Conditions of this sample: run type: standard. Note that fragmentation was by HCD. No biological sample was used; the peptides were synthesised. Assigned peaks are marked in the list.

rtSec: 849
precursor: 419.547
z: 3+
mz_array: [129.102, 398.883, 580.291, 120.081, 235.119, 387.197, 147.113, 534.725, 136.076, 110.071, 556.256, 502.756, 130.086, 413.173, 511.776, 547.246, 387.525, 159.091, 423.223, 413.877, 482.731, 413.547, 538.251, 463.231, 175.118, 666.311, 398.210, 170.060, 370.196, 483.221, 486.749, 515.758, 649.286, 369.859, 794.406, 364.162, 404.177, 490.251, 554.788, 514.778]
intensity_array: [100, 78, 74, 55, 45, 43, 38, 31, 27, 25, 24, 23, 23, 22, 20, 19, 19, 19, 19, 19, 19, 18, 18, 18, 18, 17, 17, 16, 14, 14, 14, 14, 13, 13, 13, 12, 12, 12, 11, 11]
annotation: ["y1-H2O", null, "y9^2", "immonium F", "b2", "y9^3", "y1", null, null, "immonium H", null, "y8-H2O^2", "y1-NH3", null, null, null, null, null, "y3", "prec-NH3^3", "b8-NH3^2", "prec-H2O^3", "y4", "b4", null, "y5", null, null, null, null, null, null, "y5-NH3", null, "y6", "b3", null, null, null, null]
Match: PHEVKQDFEK (confidence 99%)
Modified residues: none
Chemical formula: C56H85N15O18
Share of listed intensity explained: 58%
Cleavages seen: 8 of 9
Order not fixed by the main ion series: F8-E9